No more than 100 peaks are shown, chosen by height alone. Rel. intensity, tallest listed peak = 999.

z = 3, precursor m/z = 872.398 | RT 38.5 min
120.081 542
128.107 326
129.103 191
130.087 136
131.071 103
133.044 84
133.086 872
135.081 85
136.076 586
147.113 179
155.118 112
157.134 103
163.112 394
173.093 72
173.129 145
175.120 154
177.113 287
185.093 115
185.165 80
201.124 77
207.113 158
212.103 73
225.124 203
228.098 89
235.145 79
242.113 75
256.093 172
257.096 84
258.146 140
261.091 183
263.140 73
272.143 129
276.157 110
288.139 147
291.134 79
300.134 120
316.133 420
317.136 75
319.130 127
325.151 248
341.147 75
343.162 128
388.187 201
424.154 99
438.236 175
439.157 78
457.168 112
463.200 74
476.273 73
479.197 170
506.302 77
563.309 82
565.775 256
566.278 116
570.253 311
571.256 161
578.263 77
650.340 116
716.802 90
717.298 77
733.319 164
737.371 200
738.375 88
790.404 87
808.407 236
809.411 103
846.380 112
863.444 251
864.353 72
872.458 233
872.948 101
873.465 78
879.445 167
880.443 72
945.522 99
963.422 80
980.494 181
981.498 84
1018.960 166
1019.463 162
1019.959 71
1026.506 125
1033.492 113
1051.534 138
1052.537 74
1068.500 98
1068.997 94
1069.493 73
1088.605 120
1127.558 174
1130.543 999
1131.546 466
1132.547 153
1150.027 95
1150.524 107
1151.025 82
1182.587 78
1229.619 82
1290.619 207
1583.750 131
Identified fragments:
  175.12 y1
  790.40 y6
  1033.49 y9
  1130.54 y10
  565.78 y10++
  1229.62 y11
  256.09 b2
  457.17 b4
  570.25 b5
  733.32 b6
  864.35 b7
  963.42 b8
  439.16 b4-H2O
  228.10 a2
  212.10 int(PGG)
  341.15 int(PGGE)
  424.15 int(MEY)
  120.08 immonium F
  136.08 immonium Y
  566.28 y10++ M+1
  571.26 b5 M+1
  1131.55 y10 M+1
  1132.55 y10 M+2
Assignment: [+26.0157]-DNSNLYMVMEYVPGGEMFSHLR [0.80]
Measured neutral mass: 2614.172 Da

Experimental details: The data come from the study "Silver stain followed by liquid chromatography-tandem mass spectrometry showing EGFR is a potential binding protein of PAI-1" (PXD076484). The biological material was derived from Homo sapiens. Enzymatic digestion was performed using trypsin. Which instrument and fragmentation? Q Exactive Plus and HCD.